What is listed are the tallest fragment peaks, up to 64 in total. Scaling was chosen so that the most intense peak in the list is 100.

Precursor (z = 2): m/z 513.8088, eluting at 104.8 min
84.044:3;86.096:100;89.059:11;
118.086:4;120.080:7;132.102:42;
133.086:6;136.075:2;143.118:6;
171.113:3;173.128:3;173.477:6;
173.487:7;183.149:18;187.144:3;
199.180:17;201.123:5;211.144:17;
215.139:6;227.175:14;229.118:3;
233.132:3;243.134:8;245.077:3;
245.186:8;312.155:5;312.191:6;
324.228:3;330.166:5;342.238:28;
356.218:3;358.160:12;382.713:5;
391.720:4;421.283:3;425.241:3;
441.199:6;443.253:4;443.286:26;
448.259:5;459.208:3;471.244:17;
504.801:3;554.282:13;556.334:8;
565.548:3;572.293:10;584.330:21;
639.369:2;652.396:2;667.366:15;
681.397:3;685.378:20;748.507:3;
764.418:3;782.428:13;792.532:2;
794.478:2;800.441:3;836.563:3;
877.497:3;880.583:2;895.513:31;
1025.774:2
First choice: ILEDITPLI - near certain, 99%
Modifications: none | Error: +2.1 ppm | Bonds covered: 7 of 8 | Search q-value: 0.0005 | From protein: Protein PALS2 (PALS2, Q9NZW5) | Location: 63-71 | Protein's organism: Homo sapiens | Observed mass: 1025.603 Da | Order taken from the database: none
Assigned peaks:
84.044:3 (immonium E-H2O);86.096:100 (immonium L/I);89.059:11 (?);
118.086:4 (?);120.080:7 (?);132.102:42 (y1);
133.086:6 (?);136.075:2 (?);143.118:6 (?);
171.113:3 (?);173.128:3 (?);173.477:6 (?);
173.487:7 (?);183.149:18 (int(PL-CO));187.144:3 (int(IT-CO));
199.180:17 (a2);201.123:5 (int(DI-CO));211.144:17 (int(PL));
215.139:6 (int(IT));227.175:14 (b2);229.118:3 (int(DI));
233.132:3 (?);243.134:8 (int(LE));245.077:3 (int(ED));
245.186:8 (y2);312.155:5 (int(DIT-H2O));312.191:6 (int(ITP));
324.228:3 (y3-H2O);330.166:5 (int(DIT));342.238:28 (y3);
356.218:3 (b3);358.160:12 (int(LED));382.713:5 (?);
391.720:4 (?);421.283:3 (?);425.241:3 (?);
441.199:6 (?);443.253:4 (a4);443.286:26 (y4);
448.259:5 (?);459.208:3 (int(EDIT));471.244:17 (b4);
504.801:3 (precursor-H2O^2);554.282:13 (?);556.334:8 (a5);
565.548:3 (?);572.293:10 (?);584.330:21 (b5);
639.369:2 (?);652.396:2 (?);667.366:15 (b6-H2O);
681.397:3 (?);685.378:20 (b6);748.507:3 (?);
764.418:3 (b7-H2O);782.428:13 (b7);792.532:2 (?);
794.478:2 (?);800.441:3 (y7);836.563:3 (?);
877.497:3 (b8-H2O);880.583:2 (?);895.513:31 (b8);
1025.774:2 (?)

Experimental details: The sample analysed here came from Homo sapiens. Sample details: run type: fraction series; strain: SK-N-MC expressing HLA-A*02:01; material: cells; health: Ewing sarcoma; treatment: interferon gamma; dose: 100 IU/mL; time: 24 h; extract: HLA class I peptides (bb7.2 immunoprecipitation); fraction: 2. Prep note: protease digestion skipped. Acquisition: HCD on Orbitrap Fusion.